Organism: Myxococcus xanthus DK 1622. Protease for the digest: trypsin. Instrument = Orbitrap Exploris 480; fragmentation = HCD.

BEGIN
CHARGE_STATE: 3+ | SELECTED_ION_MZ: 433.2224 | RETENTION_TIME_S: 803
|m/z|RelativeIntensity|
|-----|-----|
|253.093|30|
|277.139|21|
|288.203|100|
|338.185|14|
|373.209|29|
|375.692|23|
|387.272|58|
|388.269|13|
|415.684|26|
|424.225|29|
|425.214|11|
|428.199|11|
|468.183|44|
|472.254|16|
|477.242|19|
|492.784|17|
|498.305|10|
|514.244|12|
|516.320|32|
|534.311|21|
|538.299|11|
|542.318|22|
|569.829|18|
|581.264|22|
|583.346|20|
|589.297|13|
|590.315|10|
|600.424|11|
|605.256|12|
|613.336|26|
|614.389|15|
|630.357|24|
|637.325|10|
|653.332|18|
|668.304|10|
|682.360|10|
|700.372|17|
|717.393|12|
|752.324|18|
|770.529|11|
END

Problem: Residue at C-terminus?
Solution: Residue: arginine (R).

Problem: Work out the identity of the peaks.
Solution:
- y2, 288.203
- y3, 387.272
- y4, 516.320
- y5, 630.357
- y6, 717.393
- b4, 468.183
- b5, 581.264
- b6, 668.304
- y4-H2O, 498.305
- y5-NH3, 613.336
- y6-NH3, 700.372
- int HD, 253.093

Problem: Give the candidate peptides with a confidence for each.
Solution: SQHDISNEVIR
Estimated probability: 99%

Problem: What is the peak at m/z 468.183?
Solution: For m/z 468.183, the assignment is b4: the first 4 residues (SQHD), charge 1+.